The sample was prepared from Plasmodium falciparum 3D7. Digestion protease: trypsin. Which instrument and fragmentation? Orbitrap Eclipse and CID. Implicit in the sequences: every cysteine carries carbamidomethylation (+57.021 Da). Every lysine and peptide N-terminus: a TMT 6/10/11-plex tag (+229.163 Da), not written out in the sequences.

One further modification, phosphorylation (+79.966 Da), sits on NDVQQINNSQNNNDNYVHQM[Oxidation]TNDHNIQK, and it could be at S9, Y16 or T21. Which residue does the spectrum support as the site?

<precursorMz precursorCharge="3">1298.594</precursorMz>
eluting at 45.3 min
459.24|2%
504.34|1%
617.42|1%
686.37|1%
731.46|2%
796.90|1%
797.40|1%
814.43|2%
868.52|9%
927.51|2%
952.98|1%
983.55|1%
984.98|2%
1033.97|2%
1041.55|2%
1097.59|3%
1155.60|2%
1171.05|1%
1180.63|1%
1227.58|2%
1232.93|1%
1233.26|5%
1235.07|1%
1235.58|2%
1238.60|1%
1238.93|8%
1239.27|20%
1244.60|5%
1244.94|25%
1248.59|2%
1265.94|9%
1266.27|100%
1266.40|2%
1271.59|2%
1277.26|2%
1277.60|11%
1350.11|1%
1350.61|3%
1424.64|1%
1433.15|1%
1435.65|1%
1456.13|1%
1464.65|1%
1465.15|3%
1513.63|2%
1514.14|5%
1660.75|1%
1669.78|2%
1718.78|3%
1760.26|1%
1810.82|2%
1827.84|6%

T21, not Y16, is consistent with b18 2+ at 1171.05 and b19 2+ at 1235.07. Ion(s) y14 2+ at 1033.97, b18 2+ at 1171.05 and b14 at 1827.84: match for T21, no match for S9. T21 bears the modification, and the peptide is NDVQQINNSQNNNDNYVHQM[Oxidation]T[Phospho]NDHNIQK.

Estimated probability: 99%
Peak labels: 459.24 b2, 504.34 y2, 617.42 y3, 686.37 b4, 731.46 y4, 796.90 y11-H3PO4 2+, 797.40 b5-NH3, 814.43 b5, 868.52 y5, 927.51 b6, 983.55 y6, 984.98 y14-H3PO4 2+, 1033.97 y14 2+, 1041.55 b7, 1097.59 y7, 1155.60 b8, 1171.05 b18 2+, 1180.63 y8-H3PO4, 1235.07 b19 2+, 1235.58 b19 2+ isotope, 1265.94 precursor-H3PO4 3+, 1277.26 precursor-CH4SO 3+, 1277.60 y19-H3PO4 2+, 1350.11 b21-H3PO4 2+, 1350.61 b21-H3PO4 2+ isotope, 1456.13 b22 2+, 1464.65 b23-H3PO4 2+, 1465.15 b23-H3PO4 2+ isotope, 1513.63 b23 2+, 1514.14 b23 2+ isotope, 1810.82 b14-NH3, 1827.84 b14